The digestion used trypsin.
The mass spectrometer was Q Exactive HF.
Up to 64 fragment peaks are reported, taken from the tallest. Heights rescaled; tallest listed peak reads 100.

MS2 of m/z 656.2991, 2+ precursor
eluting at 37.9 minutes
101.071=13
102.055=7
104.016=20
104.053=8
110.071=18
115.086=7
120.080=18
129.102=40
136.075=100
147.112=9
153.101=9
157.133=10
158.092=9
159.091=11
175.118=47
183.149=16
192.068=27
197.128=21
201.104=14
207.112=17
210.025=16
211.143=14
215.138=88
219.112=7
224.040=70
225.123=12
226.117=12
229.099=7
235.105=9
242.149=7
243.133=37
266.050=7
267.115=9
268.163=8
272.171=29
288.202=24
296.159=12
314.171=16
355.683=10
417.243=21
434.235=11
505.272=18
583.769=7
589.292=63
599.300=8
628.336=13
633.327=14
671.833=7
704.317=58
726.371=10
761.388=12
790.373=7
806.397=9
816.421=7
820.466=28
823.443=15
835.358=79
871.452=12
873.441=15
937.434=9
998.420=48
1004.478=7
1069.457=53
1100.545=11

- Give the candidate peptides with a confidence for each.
  1. ELAYMDGDELR: 0.99

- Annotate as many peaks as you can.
  imm. Y = 136.075, a(2) = 215.138, y(7) = 835.358, y(5) = 589.292, y(6) = 704.317, y(9) = 1069.457, y(8) = 998.420, y(1) = 175.118, b(2) = 243.133, y(2) = 288.202, y(3) = 417.243, AY-CO internal = 207.112, b(3) = 314.171, b(2)-H2O = 225.123, b(3)-H2O = 296.159, y(1)-NH3 = 158.092, AY internal = 235.105, imm. M = 104.053, a(1) = 102.055
Further peaks fit a co-eluting peptide: EDKPTSSKPGAPFITSTLQQAASTR [z=4] - y(4) = 434.235, y(5) = 505.272, y(6) = 633.327, y(7) = 761.388